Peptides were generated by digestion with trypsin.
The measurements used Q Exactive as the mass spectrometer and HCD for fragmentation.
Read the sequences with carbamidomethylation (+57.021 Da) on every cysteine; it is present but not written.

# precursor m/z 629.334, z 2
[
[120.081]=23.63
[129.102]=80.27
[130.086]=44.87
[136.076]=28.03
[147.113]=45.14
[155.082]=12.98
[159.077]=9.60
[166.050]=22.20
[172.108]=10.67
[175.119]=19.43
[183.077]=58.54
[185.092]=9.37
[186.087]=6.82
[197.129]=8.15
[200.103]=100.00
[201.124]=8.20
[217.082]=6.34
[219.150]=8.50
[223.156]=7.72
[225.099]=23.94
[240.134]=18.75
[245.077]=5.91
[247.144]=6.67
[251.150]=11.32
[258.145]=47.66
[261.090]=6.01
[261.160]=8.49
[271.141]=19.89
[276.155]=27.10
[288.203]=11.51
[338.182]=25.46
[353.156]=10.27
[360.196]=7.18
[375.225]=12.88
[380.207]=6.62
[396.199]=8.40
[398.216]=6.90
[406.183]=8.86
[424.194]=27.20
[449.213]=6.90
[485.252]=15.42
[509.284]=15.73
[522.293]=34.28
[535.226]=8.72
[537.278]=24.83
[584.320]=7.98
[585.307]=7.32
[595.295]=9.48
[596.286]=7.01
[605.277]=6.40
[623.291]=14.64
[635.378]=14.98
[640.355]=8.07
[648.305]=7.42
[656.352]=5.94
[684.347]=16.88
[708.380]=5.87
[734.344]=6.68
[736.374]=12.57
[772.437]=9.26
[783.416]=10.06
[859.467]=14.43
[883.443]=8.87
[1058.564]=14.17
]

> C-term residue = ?
The residue is lysine (K).

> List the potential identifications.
{"AQAQSHIFVEK": "very strong"}

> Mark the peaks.
- 147.113: y1
- 276.155: y2
- 375.225: y3
- 522.293: y4
- 635.378: y5
- 772.437: y6
- 859.467: y7
- 1058.564: y9
- 200.103: b2
- 271.141: b3
- 623.291: b6
- 736.374: b7
- 883.443: b8
- 129.102: y1-H2O
- 130.086: y1-NH3
- 258.145: y2-H2O
- 585.307: y10-NH3++
- 183.077: b2-NH3
- 605.277: b6-H2O
- 172.108: a2
- 595.295: a6
- 708.380: a7
- 219.150: int. FV-CO
- 223.156: int. HI-CO
- 225.099: int. SH
- 247.144: int. FV
- 251.150: int. HI
- 261.160: int. IF
- 338.182: int. SHI
- 353.156: int. QSH
- 398.216: int. HIF
- 424.194: int. AQSH
- 485.252: int. SHIF
- 120.081: imm(F)

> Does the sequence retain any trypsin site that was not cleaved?
No.

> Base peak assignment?
The ion b2 accounts for m/z 200.103: the first 2 residues (AQ), charge 1+.

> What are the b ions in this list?
b2, b3, b6, b7 and b8.